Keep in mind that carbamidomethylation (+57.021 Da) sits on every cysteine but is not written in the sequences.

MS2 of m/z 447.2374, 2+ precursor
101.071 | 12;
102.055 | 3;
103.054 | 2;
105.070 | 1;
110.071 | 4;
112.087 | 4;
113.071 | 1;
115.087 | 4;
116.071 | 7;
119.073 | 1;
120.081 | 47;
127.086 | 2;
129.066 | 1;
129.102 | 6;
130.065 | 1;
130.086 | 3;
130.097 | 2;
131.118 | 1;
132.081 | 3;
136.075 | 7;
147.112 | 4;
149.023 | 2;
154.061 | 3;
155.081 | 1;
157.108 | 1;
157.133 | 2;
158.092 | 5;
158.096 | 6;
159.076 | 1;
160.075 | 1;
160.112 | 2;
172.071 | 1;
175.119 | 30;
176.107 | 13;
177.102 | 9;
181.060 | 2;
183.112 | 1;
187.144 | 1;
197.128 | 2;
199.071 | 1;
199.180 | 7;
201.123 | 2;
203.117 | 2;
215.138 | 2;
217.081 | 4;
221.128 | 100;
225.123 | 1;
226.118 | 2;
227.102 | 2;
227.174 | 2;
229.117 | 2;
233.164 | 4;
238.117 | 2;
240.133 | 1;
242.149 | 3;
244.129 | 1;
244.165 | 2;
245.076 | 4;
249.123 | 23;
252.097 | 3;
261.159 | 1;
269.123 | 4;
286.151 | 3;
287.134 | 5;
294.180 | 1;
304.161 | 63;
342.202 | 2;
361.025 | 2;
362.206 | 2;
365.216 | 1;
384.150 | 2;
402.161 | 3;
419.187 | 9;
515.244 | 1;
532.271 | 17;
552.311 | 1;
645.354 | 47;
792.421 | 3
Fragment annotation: 102.06 imm. E, 112.09 imm. R-NH3, 120.08 imm. F, 157.11 y1-H2O, 158.09 y1-NH3, 175.12 y1, 199.18 int(LI-CO), 201.12 int(ID-CO), 217.08 int(DE-CO), 221.13 a2, 227.17 int(LI), 229.12 int(ID), 233.16 int(FL-CO), 245.08 int(DE), 249.12 b2, 261.16 int(FL), 286.15 y2-H2O, 287.13 y2-NH3, 304.16 y2, 342.20 int(LID), 362.21 b3, 402.16 y3-NH3, 419.19 y3, 515.24 y4-NH3, 532.27 y4, 645.35 y5, 792.42 y6
Top candidate: TFLIDER
Probability correct: 90%
Competing matches: none close
Calculated mass: 892.4654 Da; Error: -5.8 ppm; Matched intensity: 73%; Backbone bonds with an ion: 6 of 6; Precursor neutral mass: 892.460 Da; Residues whose order the peaks leave open: none

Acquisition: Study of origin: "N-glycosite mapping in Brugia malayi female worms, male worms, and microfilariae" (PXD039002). The analysed material came from Brugia malayi. Sample details: material: microfilariae; time: microfilariae; treatment: PNGase F deglycosylation in 18O water; extract: total tryptic peptides (no enrichment). Proteolytic enzyme: trypsin. How were the spectra acquired? On Q Exactive, using HCD.